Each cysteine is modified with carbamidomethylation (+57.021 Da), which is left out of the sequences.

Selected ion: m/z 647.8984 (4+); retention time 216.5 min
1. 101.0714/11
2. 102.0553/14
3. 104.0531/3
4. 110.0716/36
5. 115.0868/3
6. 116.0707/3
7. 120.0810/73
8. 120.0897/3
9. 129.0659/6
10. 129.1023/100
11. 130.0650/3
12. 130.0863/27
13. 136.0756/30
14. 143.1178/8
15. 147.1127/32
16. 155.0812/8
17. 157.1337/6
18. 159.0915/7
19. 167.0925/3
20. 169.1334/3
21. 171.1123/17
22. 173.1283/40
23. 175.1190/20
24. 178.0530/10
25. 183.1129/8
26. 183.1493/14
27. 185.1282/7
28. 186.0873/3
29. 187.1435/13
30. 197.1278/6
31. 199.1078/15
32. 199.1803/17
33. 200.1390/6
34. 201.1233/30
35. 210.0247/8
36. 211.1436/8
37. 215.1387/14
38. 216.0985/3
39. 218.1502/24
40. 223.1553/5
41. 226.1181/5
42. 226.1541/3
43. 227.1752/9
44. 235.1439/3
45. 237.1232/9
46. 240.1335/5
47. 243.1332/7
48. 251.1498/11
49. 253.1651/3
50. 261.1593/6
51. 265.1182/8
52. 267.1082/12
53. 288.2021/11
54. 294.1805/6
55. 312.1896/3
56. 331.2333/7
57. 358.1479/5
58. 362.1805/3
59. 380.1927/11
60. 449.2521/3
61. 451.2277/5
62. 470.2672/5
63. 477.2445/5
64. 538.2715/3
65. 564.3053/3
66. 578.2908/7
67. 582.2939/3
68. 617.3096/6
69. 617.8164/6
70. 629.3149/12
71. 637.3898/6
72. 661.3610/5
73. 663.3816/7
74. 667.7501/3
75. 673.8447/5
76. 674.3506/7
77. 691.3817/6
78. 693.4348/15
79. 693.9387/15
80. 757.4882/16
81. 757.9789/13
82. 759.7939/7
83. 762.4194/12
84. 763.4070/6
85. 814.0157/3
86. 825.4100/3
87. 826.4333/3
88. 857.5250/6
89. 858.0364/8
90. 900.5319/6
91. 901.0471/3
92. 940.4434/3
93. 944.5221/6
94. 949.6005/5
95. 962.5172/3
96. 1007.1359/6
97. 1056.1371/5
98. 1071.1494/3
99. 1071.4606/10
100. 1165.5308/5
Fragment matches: 129.10 -> y1-H2O, 120.08 -> imm(F), 110.07 -> imm(H), 147.11 -> y1, 201.12 -> y2-NH3, 130.09 -> y1-NH3, 218.15 -> y2, 171.11 -> a2, 757.49 -> y14++, 693.94 -> y13++ isotope, 199.11 -> b2, 693.43 -> y13++, 102.06 -> imm(E), 762.42 -> b7, 380.19 -> LHE internal, 101.07 -> imm(Q), 578.29 -> b5, 663.38 -> y6, 331.23 -> y3, 759.79 -> y21+++, 200.14 -> y2-H2O, 691.38 -> b6, 294.18 -> b3-H2O, 857.53 -> y16++, 944.52 -> b9-H2O, 477.24 -> PLHE internal, 451.23 -> HEIA internal, 949.60 -> y18++, 1056.14 -> b20++, 362.18 -> LHE-H2O internal, 312.19 -> b3, 962.52 -> b9, 449.25 -> b4, 814.02 -> y15++
Peptide matches:
1) TPLHEIALSIKLLRLGGIGQFLAK, 99%
Mods: none | Elemental formula: C121H206N32O30 | Calculated mass: 2587.5578 Da | Error: +2.6 ppm | Bonds covered: 15 of 23 | Source protein: ATP-dependent RNA helicase A (DHX9, Q08211) | Protein positions: 796-819 | Observed mass: 2587.564 Da | Order not fixed by the main ion series: T1-P2, L12-I18, G19-Q20

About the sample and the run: Origin (species): Homo sapiens. The sample: material: peripheral blood mononuclear cells; treatment: inflammatory stimulation; extract: nuclear proteins; method: Q Exactive LC-MS/MS. For digestion, trypsin was used. These are HCD spectra.